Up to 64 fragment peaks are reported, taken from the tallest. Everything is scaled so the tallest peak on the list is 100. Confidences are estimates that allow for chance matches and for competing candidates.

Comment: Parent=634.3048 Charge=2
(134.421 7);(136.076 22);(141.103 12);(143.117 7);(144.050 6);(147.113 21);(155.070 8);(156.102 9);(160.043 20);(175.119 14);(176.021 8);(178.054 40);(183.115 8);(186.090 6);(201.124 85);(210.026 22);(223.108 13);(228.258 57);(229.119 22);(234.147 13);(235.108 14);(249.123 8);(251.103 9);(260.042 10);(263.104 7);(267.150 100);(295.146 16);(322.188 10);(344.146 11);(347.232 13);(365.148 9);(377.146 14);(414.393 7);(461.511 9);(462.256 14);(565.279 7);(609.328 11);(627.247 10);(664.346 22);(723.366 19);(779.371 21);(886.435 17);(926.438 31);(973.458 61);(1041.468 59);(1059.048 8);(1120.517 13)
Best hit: FFSYNFDLSK
Chance of being right: 99%
Modifications: none; Elemental formula: C62H82N12O17; Calculated mass: 1266.5921 Da; Error: +2.3 ppm; Bond coverage: 9 of 9; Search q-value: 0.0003; Measured neutral mass: 1266.595 Da; Residues the ladder does not order: none
Labelled peaks:
mz,ion
136.076,Imm-Y
147.113,y1
234.147,y2
267.150,a2
295.146,b2
347.232,y3
365.148,SYN internal
377.146,NFD internal
462.256,y4
609.328,y5
723.366,y6
886.435,y7
973.458,y8
1120.517,y9
Probable second peptide in the scan: DIDFDVNEFR (2+), giving y1 175.119, b2 229.119, y2 322.188, b3 344.146, y4 565.279, y5 664.346, y6 779.371, y7 926.438, y8 1041.468

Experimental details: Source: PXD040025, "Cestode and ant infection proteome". Source species: Temnothorax nylanderi. Haemolymph in ammonium bicarbonate, reduced (DTT), alkylated (iodoacetamide), LysC/trypsin digested, C18 StageTip; nanoLC 50 cm C18, 90 min gradient, Orbitrap Exploris 480 Top20 DDA with HCD. Proteolysis was carried out with trypsin. Dissociation method: HCD.